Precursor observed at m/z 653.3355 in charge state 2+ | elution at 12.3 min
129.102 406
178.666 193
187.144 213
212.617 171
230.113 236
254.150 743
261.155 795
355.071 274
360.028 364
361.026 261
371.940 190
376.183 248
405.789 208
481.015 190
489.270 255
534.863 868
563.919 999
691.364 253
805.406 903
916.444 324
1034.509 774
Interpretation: GTITQNTTLDNK, very strong, 99%
Molecular formula: C53H92N16O22
Calculated monoisotopic mass: 1304.6572 Da
Intensity explained: 56%
Species: Clostridioides difficile
Residues whose order the peaks leave open: G1-I3, T4-Q5, N11-K12
Peaks accounted for:
| m/z | ion |
|---|---|
| 129.102 | y1-18 |
| 230.113 | int(TQ) |
| 254.150 | b3-18 |
| 261.155 | y2 |
| 376.183 | y3 |
| 489.270 | y4 |
| 691.364 | y6 |
| 805.406 | y7 |
| 916.444 | y8-17 |
| 1034.509 | y9 |

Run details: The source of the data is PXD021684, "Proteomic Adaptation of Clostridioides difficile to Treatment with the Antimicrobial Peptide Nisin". Material from Clostridioides difficile 630 was analysed. The study follows the proteome of Clostridioides difficile 630Δerm adapting to a sublethal dose of the antimicrobial peptide nisin. Cultures in three biological replicates were sampled before treatment and 90 and 180 min after nisin addition. Cytosolic and membrane-enriched fractions were analysed separately by gel-based LC-MS/MS. Conditions of this sample: strain: 630Δerm; genotype: wild type; material: cells; medium: brain heart infusion; treatment: none (control, before nisin); time: 0 min; extract: membrane fraction; method: Q Exactive, top10 DDA. Enzyme: trypsin. Dissociation method: HCD.